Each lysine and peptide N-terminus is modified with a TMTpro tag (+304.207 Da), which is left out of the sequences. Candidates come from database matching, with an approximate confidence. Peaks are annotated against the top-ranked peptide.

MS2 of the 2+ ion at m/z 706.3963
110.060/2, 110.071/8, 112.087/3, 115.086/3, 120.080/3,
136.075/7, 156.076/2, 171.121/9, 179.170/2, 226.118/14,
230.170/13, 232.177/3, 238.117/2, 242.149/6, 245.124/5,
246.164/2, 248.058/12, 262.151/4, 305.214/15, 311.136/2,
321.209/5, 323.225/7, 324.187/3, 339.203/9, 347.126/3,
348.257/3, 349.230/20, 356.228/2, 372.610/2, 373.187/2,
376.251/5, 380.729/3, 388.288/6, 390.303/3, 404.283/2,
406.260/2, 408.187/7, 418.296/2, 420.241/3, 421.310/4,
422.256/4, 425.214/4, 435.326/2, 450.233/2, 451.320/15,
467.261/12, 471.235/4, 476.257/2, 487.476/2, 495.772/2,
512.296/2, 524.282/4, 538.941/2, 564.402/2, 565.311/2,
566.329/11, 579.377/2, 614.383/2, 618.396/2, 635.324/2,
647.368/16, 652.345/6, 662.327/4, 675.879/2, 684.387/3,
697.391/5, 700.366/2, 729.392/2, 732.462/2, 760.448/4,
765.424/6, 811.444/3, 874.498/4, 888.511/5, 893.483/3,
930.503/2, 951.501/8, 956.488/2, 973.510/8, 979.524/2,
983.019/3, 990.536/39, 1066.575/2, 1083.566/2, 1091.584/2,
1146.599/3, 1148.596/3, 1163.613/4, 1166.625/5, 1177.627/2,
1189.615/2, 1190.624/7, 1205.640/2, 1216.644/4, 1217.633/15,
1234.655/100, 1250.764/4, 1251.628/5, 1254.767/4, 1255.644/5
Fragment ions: -
Suggested sequence: no confident match

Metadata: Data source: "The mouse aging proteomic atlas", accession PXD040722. Species: Mus musculus. Recorded for this sample: strain: C57BL/6J; genotype: wild type; mixed in run: ages 6, 15, 24 and 30 months. The digestion used trypsin. The spectra were recorded on Orbitrap Fusion Lumos.